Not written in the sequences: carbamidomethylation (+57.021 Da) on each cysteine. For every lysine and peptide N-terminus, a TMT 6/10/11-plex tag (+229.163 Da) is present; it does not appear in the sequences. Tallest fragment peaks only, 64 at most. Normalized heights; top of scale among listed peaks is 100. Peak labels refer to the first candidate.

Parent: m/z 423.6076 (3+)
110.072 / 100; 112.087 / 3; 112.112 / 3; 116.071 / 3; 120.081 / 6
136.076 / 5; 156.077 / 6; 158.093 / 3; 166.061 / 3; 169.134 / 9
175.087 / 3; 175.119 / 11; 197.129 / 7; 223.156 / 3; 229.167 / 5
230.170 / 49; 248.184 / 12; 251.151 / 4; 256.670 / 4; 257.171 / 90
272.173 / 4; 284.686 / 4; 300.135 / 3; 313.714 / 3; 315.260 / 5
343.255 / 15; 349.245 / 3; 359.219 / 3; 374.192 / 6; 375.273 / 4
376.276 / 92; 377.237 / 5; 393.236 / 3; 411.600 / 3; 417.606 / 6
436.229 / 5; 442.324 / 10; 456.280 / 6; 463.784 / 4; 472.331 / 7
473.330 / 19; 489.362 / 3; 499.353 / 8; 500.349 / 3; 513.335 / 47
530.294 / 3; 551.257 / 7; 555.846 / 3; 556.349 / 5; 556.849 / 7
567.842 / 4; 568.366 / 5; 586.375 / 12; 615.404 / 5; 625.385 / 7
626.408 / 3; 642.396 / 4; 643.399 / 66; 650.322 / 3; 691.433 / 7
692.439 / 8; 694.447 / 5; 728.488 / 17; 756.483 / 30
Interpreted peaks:
376.276: y1
513.335: y2
257.171: y2^2+
313.714: y3^2+
463.784: y7^2+
343.255: b1
442.324: b2
586.375: b4
643.399: b5
756.483: b6
568.366: b4-H2O
625.385: b5-H2O
315.260: a1
615.404: a5
728.488: a6
417.606: precursor-H2O^3+
223.156: internal LH-CO
251.151: internal LH
110.072: immonium H
230.170: tag ion
Peptide: LVGSGLHK
Estimated confidence: very high, 99%
Other contenders: none found
Chemical formula: C52[13C]8H103N13[15N]2O14; Backbone bonds with an ion: 6 of 7; Residues whose order the peaks leave open: G3-S4

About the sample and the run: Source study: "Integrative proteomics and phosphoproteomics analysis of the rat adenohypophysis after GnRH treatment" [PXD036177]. The biological source of the sample is Rattus norvegicus. Conditions of this sample: material: adenohypophysis; multiplexed conditions: negative control and GnRH (gonadorelin) treated. Proteins were digested with trypsin. Fragmentation by HCD; spectra measured on Q Exactive HF.